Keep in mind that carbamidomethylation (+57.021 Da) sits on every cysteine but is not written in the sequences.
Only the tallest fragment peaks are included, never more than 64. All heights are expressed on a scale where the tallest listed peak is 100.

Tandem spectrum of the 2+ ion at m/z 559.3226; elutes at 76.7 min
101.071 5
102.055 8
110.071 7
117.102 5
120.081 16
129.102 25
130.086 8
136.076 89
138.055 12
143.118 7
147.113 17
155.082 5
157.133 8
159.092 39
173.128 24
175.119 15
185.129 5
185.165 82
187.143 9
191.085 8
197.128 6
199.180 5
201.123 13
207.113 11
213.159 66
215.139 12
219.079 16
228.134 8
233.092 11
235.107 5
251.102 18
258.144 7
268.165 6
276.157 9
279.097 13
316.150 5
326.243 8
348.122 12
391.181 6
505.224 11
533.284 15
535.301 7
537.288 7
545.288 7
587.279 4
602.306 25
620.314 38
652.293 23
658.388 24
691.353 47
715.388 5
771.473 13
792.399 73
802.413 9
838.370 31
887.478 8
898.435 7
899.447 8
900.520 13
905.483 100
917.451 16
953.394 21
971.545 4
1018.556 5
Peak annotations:
175.119,y1 +R
533.284,y5
620.314,y6 +S
691.353,y7 +A
792.399,y8 +T
905.483,y9 +L
213.159,b2 +VI
326.243,b3 +L
602.306,y6-H2O
887.478,y9-H2O
185.165,a2
155.082,int(GP)
187.143,int(LT-CO)
197.128,int(LT-H2O)
215.139,int(LT)
120.081,immonium F
Candidate: VILTASGGPFR
Reliability: 99%
Monoisotopic mass: 1116.6291 Da
Matched intensity: 46%
Precursor neutral mass: 1116.631 Da
Likely also present: YDWFNDEK, charge 2, m/z 558.73; its peaks: y1 147.113, y2 276.157, b2 279.097, y3 391.181, y4 505.224, y5 652.293, y6 838.370, y7 953.394

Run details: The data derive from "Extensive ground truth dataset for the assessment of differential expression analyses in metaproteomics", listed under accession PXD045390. Protease used: trypsin. The instrument was Orbitrap Exploris 480, and the fragmentation method was HCD.